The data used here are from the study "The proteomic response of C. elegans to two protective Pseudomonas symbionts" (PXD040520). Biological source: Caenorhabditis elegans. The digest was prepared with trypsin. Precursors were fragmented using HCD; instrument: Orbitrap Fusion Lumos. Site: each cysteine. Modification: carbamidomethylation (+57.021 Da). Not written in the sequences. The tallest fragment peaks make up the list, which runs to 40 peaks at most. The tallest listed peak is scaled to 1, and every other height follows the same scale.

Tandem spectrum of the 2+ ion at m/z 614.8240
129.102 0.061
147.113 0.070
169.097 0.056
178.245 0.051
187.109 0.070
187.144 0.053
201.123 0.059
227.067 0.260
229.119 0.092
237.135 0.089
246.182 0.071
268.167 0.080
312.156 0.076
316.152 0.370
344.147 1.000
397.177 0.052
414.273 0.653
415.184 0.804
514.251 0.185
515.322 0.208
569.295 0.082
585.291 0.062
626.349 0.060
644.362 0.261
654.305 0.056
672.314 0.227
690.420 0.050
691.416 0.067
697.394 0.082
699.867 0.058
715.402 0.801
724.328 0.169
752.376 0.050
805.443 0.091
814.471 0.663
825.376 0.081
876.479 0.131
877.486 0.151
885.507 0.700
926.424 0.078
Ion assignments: 147.113 y1, 246.182 y2, 414.273 y4, 515.322 y5, 644.362 y6, 715.402 y7, 814.471 y8, 885.507 y9, 344.147 b3, 415.184 b4, 514.251 b5, 585.291 b6, 129.102 y1-H2O, 626.349 y6-H2O, 697.394 y7-H2O, 227.067 b2-H2O, 397.177 b4-H2O, 316.152 a3, 169.097 PA internal, 268.167 PAV internal
Shortlist:
1. (ac)-SDVAVAETPAVK, confident, 99%
Elemental formula: C53H89N13O20
Calculated mass: 1227.6347 Da
Precursor mass error: -1.0 ppm
Matched intensity: 78%
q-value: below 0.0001